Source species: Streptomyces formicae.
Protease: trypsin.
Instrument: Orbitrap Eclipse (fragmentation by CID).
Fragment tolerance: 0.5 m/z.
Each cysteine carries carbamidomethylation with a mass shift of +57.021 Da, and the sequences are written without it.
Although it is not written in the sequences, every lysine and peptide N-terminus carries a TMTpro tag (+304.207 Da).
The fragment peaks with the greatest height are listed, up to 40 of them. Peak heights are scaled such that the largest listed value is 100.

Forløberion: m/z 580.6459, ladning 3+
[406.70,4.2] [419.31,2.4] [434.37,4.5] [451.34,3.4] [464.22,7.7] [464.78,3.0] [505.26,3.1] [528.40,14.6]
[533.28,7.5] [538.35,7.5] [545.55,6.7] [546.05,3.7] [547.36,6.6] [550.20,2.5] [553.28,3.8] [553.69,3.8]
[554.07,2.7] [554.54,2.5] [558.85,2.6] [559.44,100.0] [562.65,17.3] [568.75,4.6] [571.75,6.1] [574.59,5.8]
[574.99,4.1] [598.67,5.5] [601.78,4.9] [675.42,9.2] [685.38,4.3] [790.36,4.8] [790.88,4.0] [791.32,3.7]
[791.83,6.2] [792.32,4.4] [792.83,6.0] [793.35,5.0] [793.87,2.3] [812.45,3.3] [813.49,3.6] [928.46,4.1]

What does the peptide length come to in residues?
Length: 10 residues.

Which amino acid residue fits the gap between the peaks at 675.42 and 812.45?
The gap amounts to 137.03; the matching residue is histidine (H) at residue mass 137.06.

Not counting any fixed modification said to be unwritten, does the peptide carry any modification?
Yes - oxidation on M8.

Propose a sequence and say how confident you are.
1) AEAVHDQM[Oxidation]SK, 0.99

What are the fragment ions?
451.34: y1, 538.35: y2, 685.38: y3, 813.49: y4, 928.46: y5, 533.28: y6++, 505.26: b2, 675.42: b4, 812.45: b5, 528.40: b7++

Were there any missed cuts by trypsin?
No site was missed.

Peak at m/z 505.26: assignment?
The peak at m/z 505.26 belongs to b2, i.e. the first 2 residues (AE), charge 1+.

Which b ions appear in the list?
b2, b4, b5 and b7.